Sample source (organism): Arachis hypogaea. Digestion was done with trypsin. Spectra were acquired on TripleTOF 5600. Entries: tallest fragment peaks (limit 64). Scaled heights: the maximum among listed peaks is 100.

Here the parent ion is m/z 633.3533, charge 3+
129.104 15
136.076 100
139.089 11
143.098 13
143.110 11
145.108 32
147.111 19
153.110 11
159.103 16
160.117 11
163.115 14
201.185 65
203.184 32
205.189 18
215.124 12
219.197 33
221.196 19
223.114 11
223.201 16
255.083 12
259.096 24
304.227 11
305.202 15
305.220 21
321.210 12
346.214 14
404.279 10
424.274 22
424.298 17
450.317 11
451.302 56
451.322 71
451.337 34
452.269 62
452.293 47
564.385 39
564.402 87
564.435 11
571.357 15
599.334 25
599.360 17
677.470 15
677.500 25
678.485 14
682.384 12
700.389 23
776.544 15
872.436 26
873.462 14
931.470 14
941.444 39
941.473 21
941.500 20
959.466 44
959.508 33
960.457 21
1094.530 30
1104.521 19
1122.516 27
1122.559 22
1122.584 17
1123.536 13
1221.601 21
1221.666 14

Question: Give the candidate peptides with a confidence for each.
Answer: (itraq8)-FFTGDSYVILK(itraq8) (almost certain, 99%)

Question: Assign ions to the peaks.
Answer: 136.076 -> imm. Y | 451.322 -> y1 | 452.269 -> b1 | 564.402 -> y2 | 571.357 -> a2 | 599.360 -> b2 | 677.470 -> y3 | 682.384 -> b3-H2O | 700.389 -> b3 | 776.544 -> y4 | 872.436 -> b5 | 931.470 -> a6 | 941.473 -> b6-H2O | 959.466 -> b6 | 1104.521 -> b7-H2O | 1122.559 -> b7 | 1221.601 -> b8

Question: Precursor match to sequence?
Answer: Against the calculated m/z of 633.3676, the error is -22.6 ppm.

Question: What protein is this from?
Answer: HP domain-containing protein (Ahy_A04g020442, A0A445DHP5), residues 41 to 51.